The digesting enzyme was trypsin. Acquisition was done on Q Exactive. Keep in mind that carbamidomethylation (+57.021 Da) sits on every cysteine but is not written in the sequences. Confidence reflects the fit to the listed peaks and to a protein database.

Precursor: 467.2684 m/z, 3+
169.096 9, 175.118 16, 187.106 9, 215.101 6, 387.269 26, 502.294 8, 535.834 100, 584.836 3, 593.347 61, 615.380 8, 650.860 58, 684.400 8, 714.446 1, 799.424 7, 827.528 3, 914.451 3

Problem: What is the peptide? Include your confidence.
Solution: VDDSRLVLDLVR (99%)

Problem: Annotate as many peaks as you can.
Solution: 175.118 = y1; 187.106 = a2; 215.101 = b2; 387.269 = y3; 502.294 = y4; 535.834 = y9^2; 584.836 = y10-17^2; 593.347 = y10^2; 615.380 = y5; 650.860 = y11^2; 714.446 = y6; 827.528 = y7

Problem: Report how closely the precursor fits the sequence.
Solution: That is an error of +0.2 ppm, since the calculated m/z is 467.2683.

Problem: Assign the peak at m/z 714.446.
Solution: m/z 714.446 is identified as y6, representing the last 6 residues (VLDLVR), charge 1+.